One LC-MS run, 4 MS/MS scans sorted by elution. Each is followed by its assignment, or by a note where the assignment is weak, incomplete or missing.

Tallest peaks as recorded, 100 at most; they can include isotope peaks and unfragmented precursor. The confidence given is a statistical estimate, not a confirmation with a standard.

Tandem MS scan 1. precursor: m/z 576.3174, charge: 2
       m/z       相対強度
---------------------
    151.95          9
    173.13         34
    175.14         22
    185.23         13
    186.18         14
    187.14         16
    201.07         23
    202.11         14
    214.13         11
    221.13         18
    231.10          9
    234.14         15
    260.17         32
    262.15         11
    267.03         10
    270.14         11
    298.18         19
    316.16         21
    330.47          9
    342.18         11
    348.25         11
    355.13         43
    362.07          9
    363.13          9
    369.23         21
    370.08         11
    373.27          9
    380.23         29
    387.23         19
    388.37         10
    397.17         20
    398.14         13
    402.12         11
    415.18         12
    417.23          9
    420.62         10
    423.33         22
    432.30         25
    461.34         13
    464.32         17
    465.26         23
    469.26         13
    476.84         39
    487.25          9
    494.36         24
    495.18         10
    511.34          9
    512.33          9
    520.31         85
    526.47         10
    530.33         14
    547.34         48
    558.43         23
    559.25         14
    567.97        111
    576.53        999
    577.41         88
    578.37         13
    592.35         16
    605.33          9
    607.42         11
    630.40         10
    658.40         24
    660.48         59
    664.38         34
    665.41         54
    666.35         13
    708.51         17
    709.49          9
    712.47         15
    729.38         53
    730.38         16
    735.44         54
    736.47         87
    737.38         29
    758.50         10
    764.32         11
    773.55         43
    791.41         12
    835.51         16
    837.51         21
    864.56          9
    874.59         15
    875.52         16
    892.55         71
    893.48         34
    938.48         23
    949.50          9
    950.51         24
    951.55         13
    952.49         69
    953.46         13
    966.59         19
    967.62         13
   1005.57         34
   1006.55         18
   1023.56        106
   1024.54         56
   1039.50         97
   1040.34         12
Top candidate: KGEETIAYLK (very strong, 98%)
Molecular formula: C52H86N12O17
Calculated monoisotopic mass: 1150.6234 Da
Assignments: y2 at 260.17 | y3 at 423.33 | y4 at 494.36 | y5 at 607.42 | y6 at 708.51 | y7 at 837.51 | y8 at 966.59 | y9 at 1023.56 | b2 at 186.18 | b6 at 658.40 | b7 at 729.38 | b8 at 892.55 | b9 at 1005.57 | y8-NH3 at 949.50 | b3-NH3 at 298.18 | y4 isotope at 495.18 | y6 isotope at 709.49 | b7 isotope at 730.38 | b8 isotope at 893.48 | y8 isotope at 967.62 | y9 isotope at 1024.54

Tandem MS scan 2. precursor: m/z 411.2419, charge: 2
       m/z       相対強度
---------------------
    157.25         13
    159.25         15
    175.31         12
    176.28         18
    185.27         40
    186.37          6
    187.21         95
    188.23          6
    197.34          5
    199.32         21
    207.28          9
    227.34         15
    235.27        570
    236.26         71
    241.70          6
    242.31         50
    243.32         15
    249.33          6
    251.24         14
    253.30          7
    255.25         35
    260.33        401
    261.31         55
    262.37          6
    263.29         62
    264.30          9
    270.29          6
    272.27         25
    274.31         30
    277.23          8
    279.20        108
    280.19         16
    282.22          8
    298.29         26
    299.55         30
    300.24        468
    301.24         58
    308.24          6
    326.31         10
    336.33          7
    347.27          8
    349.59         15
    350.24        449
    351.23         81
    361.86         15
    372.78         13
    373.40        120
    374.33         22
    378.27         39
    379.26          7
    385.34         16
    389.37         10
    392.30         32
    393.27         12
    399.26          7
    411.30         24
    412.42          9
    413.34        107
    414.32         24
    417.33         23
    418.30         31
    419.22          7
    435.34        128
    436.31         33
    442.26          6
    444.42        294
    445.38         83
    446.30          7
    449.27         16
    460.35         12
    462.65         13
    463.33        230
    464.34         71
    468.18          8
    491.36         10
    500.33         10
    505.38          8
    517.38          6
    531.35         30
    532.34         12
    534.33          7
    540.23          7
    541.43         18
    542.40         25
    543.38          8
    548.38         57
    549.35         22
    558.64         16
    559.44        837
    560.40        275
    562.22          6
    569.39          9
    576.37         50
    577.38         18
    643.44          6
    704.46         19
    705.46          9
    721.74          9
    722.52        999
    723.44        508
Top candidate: VYDALLK (moderate, 75%)
Assignments: y2 at 260.33 | y3 at 373.40 | y4 at 444.42 | y5 at 559.44 | y6 at 722.52 | b2 at 263.29 | b3 at 378.27 | y2-H2O at 242.31 | y5-NH3 at 542.40 | a2 at 235.27 | a3 at 350.24 | y3 isotope at 374.33 | b3 isotope at 379.26 | y4 isotope at 445.38 | y5-NH3 isotope at 543.38 | y5 isotope at 560.40 | y6 isotope at 723.44

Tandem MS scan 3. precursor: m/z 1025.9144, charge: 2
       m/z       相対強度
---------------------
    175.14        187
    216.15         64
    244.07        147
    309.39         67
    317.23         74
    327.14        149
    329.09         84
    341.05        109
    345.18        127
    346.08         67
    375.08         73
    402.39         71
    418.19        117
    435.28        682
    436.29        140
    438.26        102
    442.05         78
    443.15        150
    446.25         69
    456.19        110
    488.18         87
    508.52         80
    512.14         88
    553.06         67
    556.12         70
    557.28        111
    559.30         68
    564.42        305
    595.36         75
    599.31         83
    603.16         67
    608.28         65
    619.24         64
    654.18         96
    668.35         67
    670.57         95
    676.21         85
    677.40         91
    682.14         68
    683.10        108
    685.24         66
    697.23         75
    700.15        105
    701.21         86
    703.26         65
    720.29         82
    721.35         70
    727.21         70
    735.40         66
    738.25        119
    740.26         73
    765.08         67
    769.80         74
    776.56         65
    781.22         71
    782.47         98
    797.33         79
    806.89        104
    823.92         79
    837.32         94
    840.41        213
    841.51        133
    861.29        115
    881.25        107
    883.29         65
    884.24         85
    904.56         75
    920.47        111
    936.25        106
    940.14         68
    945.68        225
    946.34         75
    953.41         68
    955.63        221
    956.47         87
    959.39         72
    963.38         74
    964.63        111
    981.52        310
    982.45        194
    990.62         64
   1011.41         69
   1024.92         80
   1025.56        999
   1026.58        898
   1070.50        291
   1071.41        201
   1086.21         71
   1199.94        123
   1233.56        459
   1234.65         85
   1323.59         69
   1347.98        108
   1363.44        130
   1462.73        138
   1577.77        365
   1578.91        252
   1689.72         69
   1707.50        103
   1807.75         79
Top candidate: no peptide assigned

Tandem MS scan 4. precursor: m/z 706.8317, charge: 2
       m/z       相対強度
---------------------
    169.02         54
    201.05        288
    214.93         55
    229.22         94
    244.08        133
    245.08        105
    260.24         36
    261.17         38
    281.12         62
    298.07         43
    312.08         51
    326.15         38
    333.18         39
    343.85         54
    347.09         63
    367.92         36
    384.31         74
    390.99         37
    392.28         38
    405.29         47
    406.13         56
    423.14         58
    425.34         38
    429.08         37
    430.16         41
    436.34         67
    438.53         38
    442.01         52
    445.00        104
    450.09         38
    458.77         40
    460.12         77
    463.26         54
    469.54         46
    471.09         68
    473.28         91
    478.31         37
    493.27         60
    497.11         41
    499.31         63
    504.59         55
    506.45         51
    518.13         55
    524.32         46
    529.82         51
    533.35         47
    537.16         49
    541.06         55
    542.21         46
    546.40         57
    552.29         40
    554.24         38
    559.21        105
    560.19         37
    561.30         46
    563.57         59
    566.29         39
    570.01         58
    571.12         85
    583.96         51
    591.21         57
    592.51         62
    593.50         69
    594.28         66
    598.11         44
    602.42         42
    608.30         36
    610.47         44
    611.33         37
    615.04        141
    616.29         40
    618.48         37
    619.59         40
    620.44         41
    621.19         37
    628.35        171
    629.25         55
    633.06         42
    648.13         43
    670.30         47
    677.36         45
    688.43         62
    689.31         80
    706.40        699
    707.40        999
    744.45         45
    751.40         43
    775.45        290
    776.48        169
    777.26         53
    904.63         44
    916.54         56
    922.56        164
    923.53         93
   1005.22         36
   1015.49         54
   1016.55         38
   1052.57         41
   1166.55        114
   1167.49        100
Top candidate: not identified

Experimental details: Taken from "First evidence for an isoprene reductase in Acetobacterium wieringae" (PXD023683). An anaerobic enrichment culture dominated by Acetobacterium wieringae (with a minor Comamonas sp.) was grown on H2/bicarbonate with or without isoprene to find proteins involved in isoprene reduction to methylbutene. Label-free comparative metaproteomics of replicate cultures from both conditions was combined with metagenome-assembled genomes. Experimental condition: organism: enrichment culture (Acetobacterium wieringae and Comamonas sp.); material: cells; medium: H2/bicarbonate minimal medium; treatment: isoprene; time: 10 days. Protein digestion was performed with trypsin. Instrument: Orbitrap Fusion Lumos, HCD. Fragment tolerance: 0.5 m/z.